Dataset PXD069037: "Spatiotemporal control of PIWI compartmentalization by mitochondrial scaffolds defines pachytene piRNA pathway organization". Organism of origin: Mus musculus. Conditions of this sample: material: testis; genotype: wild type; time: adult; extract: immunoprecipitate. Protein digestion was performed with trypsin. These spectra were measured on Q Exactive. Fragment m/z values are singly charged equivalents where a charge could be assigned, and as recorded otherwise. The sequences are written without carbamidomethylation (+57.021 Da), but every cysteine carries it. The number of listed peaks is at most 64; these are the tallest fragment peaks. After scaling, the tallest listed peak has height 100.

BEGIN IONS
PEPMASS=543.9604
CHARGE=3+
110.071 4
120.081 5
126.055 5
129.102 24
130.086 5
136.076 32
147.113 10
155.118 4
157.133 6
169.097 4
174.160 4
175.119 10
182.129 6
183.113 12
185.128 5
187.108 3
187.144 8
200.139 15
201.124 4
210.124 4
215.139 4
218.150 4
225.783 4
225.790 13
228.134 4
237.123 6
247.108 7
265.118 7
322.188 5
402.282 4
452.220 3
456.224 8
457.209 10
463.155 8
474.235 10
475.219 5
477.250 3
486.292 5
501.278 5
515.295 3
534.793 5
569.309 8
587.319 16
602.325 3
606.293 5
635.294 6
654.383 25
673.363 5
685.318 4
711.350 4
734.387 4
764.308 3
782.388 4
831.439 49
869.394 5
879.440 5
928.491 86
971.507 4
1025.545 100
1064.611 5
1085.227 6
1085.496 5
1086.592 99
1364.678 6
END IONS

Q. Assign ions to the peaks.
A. 147.113 [y_1], 218.150 [y_2], 477.250 [y_4], 606.293 [y_5], 734.387 [y_6], 831.439 [y_7], 928.491 [y_8], 1025.545 [y_9], 501.278 [y_13^3+], 228.134 [b_2], 129.102 [y_1-18], 130.086 [y_1-17], 201.124 [y_2-17], 210.124 [b_2-18], 474.235 [b_4-18], 475.219 [b_4-17], 587.319 [b_5-18], 200.139 [a_2], 187.144 [internal-TI-28], 215.139 [internal-TI], 237.123 [internal-YT-28], 247.108 [internal-YT-18], 265.118 [internal-YT], 711.350 [internal-PPKEQM], 136.076 [Y immonium]

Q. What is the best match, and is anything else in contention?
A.
1. QVYTIPPPKEQMAK	0.99